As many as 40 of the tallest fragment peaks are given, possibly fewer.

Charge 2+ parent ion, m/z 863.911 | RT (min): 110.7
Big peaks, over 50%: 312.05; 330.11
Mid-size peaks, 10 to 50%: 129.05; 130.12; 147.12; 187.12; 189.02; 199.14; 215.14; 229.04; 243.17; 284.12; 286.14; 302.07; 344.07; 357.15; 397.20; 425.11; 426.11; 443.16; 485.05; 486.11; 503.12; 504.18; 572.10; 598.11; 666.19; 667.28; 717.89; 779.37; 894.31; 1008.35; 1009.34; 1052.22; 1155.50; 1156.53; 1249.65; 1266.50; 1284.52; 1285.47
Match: [Acetyl]-ADTLEFNDIYQEVK
Probability: 99%
Mods: acetylation on the N-terminus | Monoisotopic mass: 1725.8097 Da | Explained intensity: 71% | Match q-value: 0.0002 | Stretches of unproven order: A1-D2, Q11-V13
Peak annotations: {"y1-H2O": 129.05, "y1": 147.12, "b2": 229.04, "a3": 302.07, "b3-H2O": 312.05, "b3": 330.11, "y3-H2O": 357.15, "b4-H2O": 425.11, "b4-H2O M+1": 426.11, "b4": 443.16, "y4-H2O": 485.05, "y4": 503.12, "b5": 572.10, "y5": 666.19, "y5 M+1": 667.28, "y6": 779.37, "y7": 894.31, "y8": 1008.35, "y8 M+1": 1009.34, "y9": 1155.50, "y10-H2O": 1266.50, "y10": 1284.52, "y10 M+1": 1285.47}

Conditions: The sample was taken from Xenopus laevis. Conditions of this sample: material: egg extract; extract: biotinylated H3.3 N-terminal tail peptide pull-down, streptavidin beads. The sample was digested using trypsin. Note that the data were acquired on Orbitrap Fusion with HCD fragmentation. Fragment masses are of low resolution, good to about 0.5 m/z.